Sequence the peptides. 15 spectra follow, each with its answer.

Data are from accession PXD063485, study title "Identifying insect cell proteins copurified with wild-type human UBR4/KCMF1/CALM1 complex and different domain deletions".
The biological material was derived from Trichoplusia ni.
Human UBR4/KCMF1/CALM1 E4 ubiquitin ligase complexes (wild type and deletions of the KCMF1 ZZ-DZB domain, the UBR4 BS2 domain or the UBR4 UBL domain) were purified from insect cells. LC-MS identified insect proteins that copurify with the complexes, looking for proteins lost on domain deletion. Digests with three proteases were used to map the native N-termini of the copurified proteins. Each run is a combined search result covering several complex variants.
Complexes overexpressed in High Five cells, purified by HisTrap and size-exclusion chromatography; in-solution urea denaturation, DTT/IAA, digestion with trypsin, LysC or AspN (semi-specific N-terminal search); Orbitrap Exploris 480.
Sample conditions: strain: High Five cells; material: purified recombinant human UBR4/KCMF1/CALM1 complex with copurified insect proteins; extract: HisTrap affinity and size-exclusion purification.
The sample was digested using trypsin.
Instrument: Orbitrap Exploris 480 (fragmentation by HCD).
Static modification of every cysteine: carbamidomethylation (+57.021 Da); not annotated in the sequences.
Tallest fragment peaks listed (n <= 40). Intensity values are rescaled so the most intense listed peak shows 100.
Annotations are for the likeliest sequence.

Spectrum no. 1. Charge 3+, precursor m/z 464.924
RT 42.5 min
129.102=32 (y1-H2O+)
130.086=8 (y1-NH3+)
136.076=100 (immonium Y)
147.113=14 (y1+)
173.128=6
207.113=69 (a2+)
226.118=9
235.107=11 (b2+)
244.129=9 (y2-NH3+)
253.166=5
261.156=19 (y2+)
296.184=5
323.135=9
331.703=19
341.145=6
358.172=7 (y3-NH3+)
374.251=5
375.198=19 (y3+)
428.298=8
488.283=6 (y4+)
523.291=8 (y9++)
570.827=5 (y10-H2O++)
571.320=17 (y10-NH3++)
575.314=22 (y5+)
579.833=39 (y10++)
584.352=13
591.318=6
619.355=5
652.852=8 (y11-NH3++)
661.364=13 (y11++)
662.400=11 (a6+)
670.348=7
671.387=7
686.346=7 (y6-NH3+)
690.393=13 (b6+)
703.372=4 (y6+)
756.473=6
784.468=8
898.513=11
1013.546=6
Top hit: AYLRSVQSLNNK (very strong)
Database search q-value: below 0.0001
Observed mass: 1391.750 Da

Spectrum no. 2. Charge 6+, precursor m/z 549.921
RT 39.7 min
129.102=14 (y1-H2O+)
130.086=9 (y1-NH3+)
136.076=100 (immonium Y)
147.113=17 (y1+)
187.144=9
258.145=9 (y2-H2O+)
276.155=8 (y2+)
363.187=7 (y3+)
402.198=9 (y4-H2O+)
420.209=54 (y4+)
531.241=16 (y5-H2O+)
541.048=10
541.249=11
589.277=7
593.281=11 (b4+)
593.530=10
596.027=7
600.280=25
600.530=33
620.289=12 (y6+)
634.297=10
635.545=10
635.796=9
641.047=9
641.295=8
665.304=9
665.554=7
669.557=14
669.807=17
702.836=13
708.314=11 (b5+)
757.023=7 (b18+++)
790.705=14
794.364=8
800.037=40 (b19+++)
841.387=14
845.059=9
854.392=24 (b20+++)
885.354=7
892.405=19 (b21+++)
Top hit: YCRLDGQTPHEDRNRQIEEYNAEGSEK (strong)
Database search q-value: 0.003
Observed mass: 3293.482 Da

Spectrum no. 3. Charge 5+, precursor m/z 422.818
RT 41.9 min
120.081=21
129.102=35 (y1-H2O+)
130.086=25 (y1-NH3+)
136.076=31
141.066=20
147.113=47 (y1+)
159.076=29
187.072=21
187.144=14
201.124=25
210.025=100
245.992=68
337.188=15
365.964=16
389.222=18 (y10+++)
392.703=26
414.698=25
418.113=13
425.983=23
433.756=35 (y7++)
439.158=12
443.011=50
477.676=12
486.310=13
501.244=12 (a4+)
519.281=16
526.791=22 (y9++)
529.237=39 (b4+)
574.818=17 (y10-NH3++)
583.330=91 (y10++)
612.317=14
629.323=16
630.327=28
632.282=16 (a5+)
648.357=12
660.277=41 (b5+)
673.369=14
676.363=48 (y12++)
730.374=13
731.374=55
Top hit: ERDQMVGELADVRRHGNK (strong)
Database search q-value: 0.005
Observed mass: 2109.054 Da

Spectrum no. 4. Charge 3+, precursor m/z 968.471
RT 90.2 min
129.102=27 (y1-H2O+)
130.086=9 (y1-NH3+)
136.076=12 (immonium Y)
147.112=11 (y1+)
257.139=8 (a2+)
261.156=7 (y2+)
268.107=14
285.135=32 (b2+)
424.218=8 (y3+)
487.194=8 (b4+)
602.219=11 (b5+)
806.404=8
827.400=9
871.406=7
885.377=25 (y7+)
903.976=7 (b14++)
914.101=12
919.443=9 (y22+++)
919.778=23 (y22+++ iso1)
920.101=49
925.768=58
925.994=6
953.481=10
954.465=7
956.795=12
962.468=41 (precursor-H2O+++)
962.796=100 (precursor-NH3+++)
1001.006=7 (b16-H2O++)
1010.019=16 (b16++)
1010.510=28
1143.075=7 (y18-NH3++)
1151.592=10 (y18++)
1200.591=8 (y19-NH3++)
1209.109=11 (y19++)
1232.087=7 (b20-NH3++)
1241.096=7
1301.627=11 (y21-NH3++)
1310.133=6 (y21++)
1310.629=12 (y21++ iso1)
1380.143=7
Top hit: FHSDDYIRFLRSIRPDNMSEYNK (strong)
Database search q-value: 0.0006
Observed mass: 2902.391 Da

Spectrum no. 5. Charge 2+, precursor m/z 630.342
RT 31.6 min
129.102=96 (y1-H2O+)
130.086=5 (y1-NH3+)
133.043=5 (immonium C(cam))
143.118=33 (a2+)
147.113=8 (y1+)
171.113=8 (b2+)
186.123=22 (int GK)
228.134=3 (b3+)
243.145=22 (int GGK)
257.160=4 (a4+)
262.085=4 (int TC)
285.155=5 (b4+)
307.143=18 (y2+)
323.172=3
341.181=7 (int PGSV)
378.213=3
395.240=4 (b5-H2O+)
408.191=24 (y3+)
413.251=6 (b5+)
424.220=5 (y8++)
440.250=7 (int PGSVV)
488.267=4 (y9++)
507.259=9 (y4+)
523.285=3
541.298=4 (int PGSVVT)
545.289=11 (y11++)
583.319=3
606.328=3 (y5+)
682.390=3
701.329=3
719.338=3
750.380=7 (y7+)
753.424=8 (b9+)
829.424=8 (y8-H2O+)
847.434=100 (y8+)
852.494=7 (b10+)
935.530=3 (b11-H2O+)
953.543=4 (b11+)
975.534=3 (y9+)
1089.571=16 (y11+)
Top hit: GIGGKPGSVVTCK (very strong)
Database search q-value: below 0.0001
Observed mass: 1258.669 Da

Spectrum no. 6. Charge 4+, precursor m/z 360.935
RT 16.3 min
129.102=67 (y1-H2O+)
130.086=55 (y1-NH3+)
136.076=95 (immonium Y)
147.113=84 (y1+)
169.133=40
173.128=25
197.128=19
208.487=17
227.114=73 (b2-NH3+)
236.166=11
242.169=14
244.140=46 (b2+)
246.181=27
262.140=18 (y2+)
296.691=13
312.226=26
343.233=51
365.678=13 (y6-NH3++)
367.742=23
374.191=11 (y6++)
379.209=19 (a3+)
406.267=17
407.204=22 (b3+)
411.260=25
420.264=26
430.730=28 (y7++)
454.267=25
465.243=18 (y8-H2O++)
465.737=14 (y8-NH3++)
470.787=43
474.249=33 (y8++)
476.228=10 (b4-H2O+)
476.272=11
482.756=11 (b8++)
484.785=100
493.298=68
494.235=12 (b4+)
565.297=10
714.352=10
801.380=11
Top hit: SRYSSIRNQSDK (very strong)
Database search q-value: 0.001
Observed mass: 1439.711 Da

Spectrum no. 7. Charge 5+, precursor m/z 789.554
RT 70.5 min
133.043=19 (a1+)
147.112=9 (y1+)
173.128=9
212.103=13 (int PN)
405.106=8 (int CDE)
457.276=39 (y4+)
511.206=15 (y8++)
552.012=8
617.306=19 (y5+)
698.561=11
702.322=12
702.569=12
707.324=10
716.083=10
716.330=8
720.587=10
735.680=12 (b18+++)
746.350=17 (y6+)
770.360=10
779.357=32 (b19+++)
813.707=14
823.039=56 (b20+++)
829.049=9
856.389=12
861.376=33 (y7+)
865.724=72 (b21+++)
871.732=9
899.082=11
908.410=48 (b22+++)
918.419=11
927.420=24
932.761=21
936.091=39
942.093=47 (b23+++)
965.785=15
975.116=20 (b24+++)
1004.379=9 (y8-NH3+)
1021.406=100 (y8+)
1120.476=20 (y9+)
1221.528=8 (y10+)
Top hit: CNCRQEMVTRNLGPGRFQMMQQTVCDECPNVK (strong)
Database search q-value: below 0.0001
Observed mass: 3942.734 Da

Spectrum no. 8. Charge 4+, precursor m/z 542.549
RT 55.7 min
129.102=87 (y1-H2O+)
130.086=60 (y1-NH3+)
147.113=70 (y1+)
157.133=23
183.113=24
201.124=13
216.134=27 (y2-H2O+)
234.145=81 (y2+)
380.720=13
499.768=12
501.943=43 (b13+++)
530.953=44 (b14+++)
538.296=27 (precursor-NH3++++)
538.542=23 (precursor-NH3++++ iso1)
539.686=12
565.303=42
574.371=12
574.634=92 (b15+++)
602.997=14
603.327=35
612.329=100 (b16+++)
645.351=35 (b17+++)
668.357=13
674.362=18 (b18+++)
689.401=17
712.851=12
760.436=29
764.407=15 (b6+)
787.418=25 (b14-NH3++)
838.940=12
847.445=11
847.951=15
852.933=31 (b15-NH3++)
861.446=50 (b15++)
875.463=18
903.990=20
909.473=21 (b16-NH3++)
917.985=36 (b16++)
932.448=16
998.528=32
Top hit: LREHLDRLRAAGDSMLVSK (strong)
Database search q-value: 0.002
Observed mass: 2166.167 Da

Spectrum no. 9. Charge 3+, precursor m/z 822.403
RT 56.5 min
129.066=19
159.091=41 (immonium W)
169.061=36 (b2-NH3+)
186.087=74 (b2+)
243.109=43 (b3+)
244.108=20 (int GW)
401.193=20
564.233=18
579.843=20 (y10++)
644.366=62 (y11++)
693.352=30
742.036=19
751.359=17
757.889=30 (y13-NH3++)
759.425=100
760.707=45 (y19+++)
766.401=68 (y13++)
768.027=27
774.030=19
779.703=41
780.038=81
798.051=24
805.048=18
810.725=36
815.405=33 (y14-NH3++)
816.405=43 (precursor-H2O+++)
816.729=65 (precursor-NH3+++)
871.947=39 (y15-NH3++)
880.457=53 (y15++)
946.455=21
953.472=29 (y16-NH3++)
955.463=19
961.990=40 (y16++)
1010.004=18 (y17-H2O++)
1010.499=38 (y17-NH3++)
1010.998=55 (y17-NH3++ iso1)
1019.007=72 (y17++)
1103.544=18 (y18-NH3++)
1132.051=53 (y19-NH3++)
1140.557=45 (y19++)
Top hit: GQGWNYLDEDETLGRGSRQRK (strong)
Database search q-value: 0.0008
Observed mass: 2464.187 Da

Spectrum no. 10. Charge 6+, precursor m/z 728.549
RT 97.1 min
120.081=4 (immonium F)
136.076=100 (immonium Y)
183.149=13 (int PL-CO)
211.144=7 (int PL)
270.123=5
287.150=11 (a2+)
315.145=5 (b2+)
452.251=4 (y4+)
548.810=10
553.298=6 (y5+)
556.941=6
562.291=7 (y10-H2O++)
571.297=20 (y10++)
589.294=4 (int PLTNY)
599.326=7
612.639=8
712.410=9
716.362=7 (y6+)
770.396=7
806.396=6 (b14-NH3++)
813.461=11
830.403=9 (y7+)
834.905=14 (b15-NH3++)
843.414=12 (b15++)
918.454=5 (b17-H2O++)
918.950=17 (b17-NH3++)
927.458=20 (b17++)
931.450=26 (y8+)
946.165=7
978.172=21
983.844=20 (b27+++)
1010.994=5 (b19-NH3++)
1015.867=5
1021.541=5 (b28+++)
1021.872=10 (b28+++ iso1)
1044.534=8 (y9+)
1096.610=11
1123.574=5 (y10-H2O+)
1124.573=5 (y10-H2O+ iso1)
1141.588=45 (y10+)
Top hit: QWPARPGLQHQNSQGPAPSVTLNRTINLYPLTNYTFGTK (strong)
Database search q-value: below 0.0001
Observed mass: 4365.250 Da

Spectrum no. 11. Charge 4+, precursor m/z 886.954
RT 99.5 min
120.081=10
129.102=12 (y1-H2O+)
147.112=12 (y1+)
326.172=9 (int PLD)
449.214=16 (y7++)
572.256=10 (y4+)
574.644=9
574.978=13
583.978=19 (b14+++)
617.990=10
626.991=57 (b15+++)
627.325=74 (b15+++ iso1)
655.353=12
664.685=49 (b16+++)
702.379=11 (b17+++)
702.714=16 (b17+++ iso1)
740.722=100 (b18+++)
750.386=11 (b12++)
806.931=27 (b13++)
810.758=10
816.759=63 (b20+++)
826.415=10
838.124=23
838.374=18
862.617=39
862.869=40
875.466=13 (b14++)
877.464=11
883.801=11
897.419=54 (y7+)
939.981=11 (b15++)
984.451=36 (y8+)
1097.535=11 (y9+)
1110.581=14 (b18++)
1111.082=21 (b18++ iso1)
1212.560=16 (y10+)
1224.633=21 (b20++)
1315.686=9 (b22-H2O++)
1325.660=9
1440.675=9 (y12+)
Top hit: NSHLRIGRYHQHLHELLDLDLSPLDYMMK (strong)
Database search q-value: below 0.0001
Observed mass: 3543.787 Da

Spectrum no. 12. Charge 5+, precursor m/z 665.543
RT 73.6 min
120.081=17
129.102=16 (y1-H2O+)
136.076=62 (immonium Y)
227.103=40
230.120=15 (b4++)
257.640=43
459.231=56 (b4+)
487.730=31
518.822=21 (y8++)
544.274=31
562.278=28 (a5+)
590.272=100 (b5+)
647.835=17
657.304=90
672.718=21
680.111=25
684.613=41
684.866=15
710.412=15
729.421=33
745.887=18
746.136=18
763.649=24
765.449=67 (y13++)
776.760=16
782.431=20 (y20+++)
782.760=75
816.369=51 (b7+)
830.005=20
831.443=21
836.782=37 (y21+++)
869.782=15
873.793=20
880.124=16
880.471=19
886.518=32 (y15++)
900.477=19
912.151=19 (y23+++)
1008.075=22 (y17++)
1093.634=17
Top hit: TRNSMPEYCGLGWNKPLPGELRRVHIDK (strong)
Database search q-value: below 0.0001
Observed mass: 3322.679 Da

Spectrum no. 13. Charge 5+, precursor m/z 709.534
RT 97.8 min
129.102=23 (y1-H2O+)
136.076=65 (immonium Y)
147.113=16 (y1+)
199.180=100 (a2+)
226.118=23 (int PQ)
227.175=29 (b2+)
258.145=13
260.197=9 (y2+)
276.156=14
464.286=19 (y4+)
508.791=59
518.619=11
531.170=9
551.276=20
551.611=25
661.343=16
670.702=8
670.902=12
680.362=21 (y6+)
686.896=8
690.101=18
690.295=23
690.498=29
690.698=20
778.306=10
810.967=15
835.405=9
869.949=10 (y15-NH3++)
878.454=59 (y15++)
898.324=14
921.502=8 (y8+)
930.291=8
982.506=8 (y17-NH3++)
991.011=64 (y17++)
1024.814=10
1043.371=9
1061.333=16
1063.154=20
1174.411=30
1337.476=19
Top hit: LIMDDDATHCDIYPQPTRHDLDQLTDGFLK (strong)
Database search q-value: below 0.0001
Observed mass: 3542.634 Da

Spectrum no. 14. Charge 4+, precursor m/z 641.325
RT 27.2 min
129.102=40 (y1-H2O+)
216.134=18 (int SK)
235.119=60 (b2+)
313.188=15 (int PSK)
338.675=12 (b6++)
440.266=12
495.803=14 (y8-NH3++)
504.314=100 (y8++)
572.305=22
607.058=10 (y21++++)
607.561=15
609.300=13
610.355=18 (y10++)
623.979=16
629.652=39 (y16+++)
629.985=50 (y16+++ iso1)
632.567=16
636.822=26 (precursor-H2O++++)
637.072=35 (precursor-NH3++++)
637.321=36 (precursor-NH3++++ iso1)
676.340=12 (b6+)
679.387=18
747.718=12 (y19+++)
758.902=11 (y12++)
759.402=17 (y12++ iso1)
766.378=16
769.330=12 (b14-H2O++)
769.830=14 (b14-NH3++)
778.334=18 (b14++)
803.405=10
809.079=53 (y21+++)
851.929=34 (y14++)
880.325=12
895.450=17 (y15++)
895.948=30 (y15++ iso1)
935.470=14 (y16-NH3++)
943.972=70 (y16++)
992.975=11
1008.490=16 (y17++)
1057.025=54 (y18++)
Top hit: HPSKPEPSGECHPDLRLRGHQK (very strong)
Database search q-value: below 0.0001
Observed mass: 2561.271 Da

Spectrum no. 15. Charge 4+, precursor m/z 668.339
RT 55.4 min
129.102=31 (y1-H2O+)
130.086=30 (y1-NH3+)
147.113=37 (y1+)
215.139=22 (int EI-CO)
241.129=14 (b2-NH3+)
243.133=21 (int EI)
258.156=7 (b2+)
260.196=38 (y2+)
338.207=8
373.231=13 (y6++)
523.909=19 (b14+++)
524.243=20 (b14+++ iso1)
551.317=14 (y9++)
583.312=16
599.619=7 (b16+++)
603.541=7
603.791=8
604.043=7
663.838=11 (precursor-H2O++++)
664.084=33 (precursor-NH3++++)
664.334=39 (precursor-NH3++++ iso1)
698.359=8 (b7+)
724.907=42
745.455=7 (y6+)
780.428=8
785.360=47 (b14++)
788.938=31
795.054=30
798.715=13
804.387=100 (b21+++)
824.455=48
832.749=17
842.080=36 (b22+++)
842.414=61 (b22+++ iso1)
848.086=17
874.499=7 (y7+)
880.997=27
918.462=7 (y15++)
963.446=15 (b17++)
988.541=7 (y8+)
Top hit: TRPNAASHQGRDYDLNEIRSELK (strong)
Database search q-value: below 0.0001
Observed mass: 2669.327 Da